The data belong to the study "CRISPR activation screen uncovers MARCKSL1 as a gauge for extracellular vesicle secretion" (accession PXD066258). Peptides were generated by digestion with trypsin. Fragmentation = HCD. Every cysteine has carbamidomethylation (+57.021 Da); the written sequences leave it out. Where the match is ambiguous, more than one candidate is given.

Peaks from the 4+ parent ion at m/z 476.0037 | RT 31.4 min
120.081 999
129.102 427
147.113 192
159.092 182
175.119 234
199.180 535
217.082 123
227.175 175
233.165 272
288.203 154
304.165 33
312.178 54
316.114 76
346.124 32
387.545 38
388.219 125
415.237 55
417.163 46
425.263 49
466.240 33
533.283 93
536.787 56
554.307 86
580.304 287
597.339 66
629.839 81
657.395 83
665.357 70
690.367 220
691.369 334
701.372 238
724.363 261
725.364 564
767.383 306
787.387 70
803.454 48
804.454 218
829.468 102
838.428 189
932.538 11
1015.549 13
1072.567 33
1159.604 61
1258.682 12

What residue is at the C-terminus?
Arginine, R.

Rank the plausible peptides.
ILTDEAVSGWKFEIHR
Reliability: very high

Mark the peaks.
120.08 (imm. F), 159.09 (imm. W), 175.12 (y(1)), 199.18 (a(2)), 217.08 (int. TD), 227.18 (b(2)), 312.18 (y(2)), 316.11 (int. DEA), 346.12 (int. TDE), 415.24 (y(6)++), 417.16 (int. TDEA), 425.26 (y(3)), 536.79 (y(8)++), 554.31 (y(4)), 580.30 (y(9)++), 629.84 (y(10)++), 665.36 (y(11)++), 701.37 (y(5)), 787.39 (y(13)++), 829.47 (y(6)), 1015.55 (y(7)), 1072.57 (y(8)), 1159.60 (y(9)), 1258.68 (y(10))

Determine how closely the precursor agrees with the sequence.
Expected m/z 476.0034; deviation +0.7 ppm.